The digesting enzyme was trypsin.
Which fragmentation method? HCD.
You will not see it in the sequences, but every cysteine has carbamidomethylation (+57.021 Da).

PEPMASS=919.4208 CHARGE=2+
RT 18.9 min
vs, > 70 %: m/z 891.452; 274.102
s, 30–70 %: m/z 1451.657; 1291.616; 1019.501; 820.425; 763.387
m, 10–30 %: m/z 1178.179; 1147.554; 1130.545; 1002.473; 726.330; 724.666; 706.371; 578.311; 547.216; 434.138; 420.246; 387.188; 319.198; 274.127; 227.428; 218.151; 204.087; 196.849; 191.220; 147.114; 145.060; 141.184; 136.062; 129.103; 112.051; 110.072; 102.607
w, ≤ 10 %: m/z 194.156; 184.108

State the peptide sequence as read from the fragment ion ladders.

The 2+ precursor at m/z 919.4208 corresponds to a neutral mass of 1836.827 Da.

The y ladder begins at 19.018 (water plus a proton) and is read from the C-terminus:
y1 147.114: +128.096 = K
y2 218.151: +71.037 = A
y3 319.198: +101.047 = T
y4 420.246: +101.048 = T
y6 578.311: +158.065 = perhaps A + S, or G + T (order unknown)
y? 706.371: +128.060 = perhaps Q, or A + G (order unknown)
y? 763.387: +57.016 = G
y? 820.425: +57.038 = G
y? 891.452: +71.027 = A
y? 1019.501: +128.049 = Q
y? 1147.554: +128.053 = Q
y? 1291.616: +144.062 = perhaps G + S (order unknown)
y? 1451.657: +160.041 = C(+57.02)
The gap from the last y ion to the whole peptide (MH+) is 386.18, which corresponds to an unassigned stretch

b ions read from the N-terminal end; the starting point is a proton (1.007):
b2 145.060: +144.053 = perhaps G + S (order unknown)
b3 274.102: +129.042 = E
b4 387.188: +113.086 = L/I
b5 547.216: +160.028 = C(+57.02)

That gives (144.053 Da)ELC(144.062 Da)QQAGG(128.060 Da)(158.065 Da)TTAK; these steps do not settle the rest. Any L could be I.

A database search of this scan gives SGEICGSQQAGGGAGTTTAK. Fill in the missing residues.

SG weighs 144.053, for the gap of 144.053.
GS weighs 144.053, for the gap of 144.062.
GA weighs 128.059, for the gap of 128.060.
GT weighs 158.069, for the gap of 158.065.
Peptide mass: 1836.827 Da (calculated).

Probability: 99%
Fragment assignments: 147.114 y1; 218.151 y2; 319.198 y3; 420.246 y4; 578.311 y6; 706.371 y8; 763.387 y9; 820.425 y10; 891.452 y11; 1019.501 y12; 1147.554 y13; 1291.616 y15; 1451.657 y16; 726.330 y16^2; 145.060 b2; 274.102 b3; 387.188 b4; 547.216 b5; 129.103 y1-18; 1002.473 y12-17; 1130.545 y13-17